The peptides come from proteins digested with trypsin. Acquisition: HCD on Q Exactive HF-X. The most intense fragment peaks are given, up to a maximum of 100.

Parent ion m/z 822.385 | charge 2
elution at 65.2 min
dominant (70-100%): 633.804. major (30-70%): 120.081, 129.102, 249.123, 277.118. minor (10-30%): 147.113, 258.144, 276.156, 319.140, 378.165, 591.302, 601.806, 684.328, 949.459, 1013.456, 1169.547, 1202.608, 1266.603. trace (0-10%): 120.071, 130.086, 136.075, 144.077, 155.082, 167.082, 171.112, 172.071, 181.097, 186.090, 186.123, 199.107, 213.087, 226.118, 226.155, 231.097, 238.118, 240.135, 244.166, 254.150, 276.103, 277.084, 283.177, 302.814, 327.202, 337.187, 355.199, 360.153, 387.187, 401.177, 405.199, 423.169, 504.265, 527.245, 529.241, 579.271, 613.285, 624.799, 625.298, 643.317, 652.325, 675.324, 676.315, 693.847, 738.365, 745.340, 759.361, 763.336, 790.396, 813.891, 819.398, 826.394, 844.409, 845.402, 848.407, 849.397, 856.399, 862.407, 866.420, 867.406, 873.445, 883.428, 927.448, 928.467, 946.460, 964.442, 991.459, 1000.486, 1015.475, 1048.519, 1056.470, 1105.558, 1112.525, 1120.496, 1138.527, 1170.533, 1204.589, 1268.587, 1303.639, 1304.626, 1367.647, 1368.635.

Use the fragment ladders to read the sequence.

Neutral precursor mass: 1642.755 Da, from m/z 822.385 at charge 2+.

Stepping through the y ions from the C-terminus, beginning from water plus a proton (19.018):
y1 147.113: +128.095 = K
y2 276.156: +129.043 = E
y3 405.199: +129.043 = E
y4 504.265: +99.066 = V
y5 591.302: +87.037 = S
y6 738.365: +147.063 = F
y7 866.420: +128.055 = Q
y8 1013.456: +147.036 = M(+15.99)
y9 1112.525: +99.069 = V
y10 1169.547: +57.022 = G
y11 1266.603: +97.056 = P
y12 1367.647: +101.044 = T
Mass difference, last y ion to MH+: 276.12 = a gap consistent with E + F

b series, reading in from the N-terminus, initial value a proton (1.007):
b2 277.118: +276.111 = a gap consistent with E + F
b3 378.165: +101.047 = T

That gives <gap 276.111>TPGVM[+15.9949]QFSVEEK; these steps do not settle the rest.

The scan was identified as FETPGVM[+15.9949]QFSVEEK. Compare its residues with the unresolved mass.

The gap of 276.111 is FE, calculated 276.111.
Its calculated mass is 1642.755 Da, and the precursor gives 1642.755.

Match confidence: 99%
What each peak is:
* 633.804 = y11²⁺
* 277.118 = b2
* 120.081 = imm(F)
* 129.102 = y1-H2O
* 249.123 = a2
* 1266.603 = y11
* 684.328 = y12²⁺
* 601.806 = y11-CH4SO²⁺
* 1202.608 = y11-CH4SO
* 1013.456 = y8
* 276.156 = y2
* 147.113 = y1
* 378.165 = b3
* 258.144 = y2-H2O
* 1169.547 = y10
* 591.302 = y5
* 949.459 = y8-CH4SO
* 387.187 = y3-H2O
* 866.420 = y7
* 155.082 = internal-PG
* 738.365 = y6
* 675.324 = y12-H2O²⁺
* 405.199 = y3
* 130.086 = y1-NH3
* 652.325 = y12-CH4SO²⁺
* 254.150 = internal-PGV
* 676.315 = internal-PGVM[+15.9949]QF
* 504.265 = y4
* 849.397 = y7-NH3
* 1112.525 = y9
* 360.153 = b3-H2O
* 1367.647 = y12
* 625.298 = y11-NH3²⁺
* 213.087 = internal-ET-H2O
* 529.241 = internal-PGVM[+15.9949]Q
* 355.199 = internal-TPGV
* 181.097 = internal-TP-H2O
* 848.407 = y7-H2O
* 624.799 = y11-H2O²⁺
* 199.107 = internal-TP
* 276.103 = internal-M[+15.9949]Q
* 171.112 = internal-TP-CO
* 423.169 = internal-M[+15.9949]QF
* 231.097 = internal-ET